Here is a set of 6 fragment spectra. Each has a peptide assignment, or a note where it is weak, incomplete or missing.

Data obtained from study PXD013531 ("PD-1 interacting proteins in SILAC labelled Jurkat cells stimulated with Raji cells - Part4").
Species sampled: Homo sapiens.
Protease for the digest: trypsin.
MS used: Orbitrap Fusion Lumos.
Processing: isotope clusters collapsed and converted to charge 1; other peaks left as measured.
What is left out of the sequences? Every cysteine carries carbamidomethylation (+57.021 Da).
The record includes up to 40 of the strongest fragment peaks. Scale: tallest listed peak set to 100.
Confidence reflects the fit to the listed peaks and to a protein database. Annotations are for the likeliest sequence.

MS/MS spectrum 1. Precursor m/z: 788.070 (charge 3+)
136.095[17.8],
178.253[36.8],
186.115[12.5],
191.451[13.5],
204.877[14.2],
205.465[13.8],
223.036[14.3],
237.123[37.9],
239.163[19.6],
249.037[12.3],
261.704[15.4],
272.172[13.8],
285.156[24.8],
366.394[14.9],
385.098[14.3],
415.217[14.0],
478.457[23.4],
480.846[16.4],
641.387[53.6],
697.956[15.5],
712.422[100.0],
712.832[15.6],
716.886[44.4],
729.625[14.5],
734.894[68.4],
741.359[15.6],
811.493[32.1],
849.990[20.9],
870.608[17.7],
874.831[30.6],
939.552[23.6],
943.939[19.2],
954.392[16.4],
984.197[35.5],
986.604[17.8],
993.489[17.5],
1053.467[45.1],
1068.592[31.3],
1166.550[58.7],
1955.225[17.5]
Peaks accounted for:
285.156,b3
415.217,y3
641.387,y5
712.422,y6
811.493,y7
939.552,y8
1053.467,b9
1068.592,y9
1166.550,b10
Top candidate: NAVLEHMEELQEQVALLTER(+10.01) [very likely, 90%]
Modified residues: a heavy SILAC label on R20; Calculated monoisotopic mass: 2361.1874 Da; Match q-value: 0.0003; Protein's organism: Homo sapiens

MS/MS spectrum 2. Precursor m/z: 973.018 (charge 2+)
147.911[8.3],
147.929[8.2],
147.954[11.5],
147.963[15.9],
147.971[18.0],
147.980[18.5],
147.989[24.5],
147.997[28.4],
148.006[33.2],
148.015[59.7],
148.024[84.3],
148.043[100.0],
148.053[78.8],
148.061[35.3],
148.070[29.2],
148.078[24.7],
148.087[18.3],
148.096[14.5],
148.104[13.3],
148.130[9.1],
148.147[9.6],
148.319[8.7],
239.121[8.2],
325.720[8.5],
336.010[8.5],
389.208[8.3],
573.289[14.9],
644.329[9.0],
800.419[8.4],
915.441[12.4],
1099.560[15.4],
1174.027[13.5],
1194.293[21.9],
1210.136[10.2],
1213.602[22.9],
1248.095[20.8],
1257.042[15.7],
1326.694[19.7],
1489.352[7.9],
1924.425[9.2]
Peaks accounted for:
573.289,y5
644.329,y6
800.419,y8
915.441,y9
1099.560,y11
1213.602,y12
1326.694,y13
Top candidate: LTFSGLLNALDGVASTEAR(+10.01) [very likely, 90%]
Modified residues: a heavy SILAC label on R19; Calculated monoisotopic mass: 1944.0192 Da; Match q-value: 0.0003; Protein's organism: Homo sapiens

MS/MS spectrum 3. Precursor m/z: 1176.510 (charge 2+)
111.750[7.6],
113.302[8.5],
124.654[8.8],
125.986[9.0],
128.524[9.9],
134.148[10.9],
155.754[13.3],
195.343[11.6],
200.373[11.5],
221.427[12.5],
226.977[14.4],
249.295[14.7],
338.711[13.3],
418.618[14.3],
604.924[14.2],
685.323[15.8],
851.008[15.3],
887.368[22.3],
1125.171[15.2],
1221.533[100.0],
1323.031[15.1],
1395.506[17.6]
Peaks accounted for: no ion series assigned
Top candidate: unknown

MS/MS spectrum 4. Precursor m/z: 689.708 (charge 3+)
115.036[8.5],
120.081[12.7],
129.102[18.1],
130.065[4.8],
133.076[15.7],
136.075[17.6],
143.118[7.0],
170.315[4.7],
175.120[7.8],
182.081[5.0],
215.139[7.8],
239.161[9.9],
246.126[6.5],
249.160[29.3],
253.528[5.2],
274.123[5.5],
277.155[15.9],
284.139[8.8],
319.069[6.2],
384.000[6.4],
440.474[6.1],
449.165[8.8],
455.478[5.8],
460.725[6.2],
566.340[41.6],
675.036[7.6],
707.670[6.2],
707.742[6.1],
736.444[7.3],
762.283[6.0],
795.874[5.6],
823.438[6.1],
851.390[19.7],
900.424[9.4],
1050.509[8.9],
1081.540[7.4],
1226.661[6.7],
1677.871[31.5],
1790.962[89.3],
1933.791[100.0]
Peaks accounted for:
120.081,F immonium
136.075,Y immonium
249.160,a2
277.155,b2
566.340,y6
736.444,y8
1226.661,y12
1677.871,y16
1790.962,y17
Top candidate: LYLNSNK(+8.01)LDFDGLPSGIGK(+8.01) [likely, 65%]

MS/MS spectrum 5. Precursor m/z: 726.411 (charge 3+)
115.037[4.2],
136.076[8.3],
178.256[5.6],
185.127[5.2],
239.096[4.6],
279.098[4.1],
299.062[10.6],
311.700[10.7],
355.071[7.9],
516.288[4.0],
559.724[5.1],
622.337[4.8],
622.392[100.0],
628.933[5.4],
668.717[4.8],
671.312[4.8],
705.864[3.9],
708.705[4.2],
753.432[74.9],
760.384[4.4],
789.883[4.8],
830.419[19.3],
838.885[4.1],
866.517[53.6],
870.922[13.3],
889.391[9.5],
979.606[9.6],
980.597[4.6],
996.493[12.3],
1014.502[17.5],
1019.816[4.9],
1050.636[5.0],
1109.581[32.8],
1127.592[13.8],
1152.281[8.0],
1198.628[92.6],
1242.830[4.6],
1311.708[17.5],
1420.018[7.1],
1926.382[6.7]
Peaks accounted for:
185.127,y1
311.700,y5++
622.392,y5
753.432,y6
830.419,b7
866.517,y7
979.606,y8
996.493,b9-H2O
1014.502,b9
1050.636,y9
1109.581,b10-H2O
1127.592,b10
1198.628,b11
1311.708,b12
Top candidate: FVHFIDAPSLALIMPIVQR(+10.01) [very likely, 90%]
Modified residues: a heavy SILAC label on R19; Calculated monoisotopic mass: 2176.2106 Da; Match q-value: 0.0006; Protein's organism: Homo sapiens

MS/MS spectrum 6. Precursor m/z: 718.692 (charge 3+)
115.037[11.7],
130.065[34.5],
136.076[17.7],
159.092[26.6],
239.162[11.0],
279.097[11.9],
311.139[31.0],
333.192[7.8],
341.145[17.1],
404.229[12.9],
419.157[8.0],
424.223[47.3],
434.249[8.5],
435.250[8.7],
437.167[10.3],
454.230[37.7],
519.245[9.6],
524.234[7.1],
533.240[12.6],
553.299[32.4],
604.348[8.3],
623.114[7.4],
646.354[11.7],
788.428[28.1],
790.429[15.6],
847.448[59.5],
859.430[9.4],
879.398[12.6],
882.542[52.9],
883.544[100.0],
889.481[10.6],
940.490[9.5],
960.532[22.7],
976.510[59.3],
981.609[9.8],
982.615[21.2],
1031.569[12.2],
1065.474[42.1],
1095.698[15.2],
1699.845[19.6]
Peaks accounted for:
159.092,W immonium
341.145,int PEGG
524.234,b11-H2O++
533.240,b11++
646.354,y5
788.428,y7
879.398,b10
889.481,y8
976.510,y9
1065.474,b11
Top candidate: VGSHPEGGASWLSTAANFLSR(+10.01) [very likely, 90%]
Modified residues: a heavy SILAC label on R21; Calculated monoisotopic mass: 2153.0529 Da; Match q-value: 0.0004; Protein's organism: Homo sapiens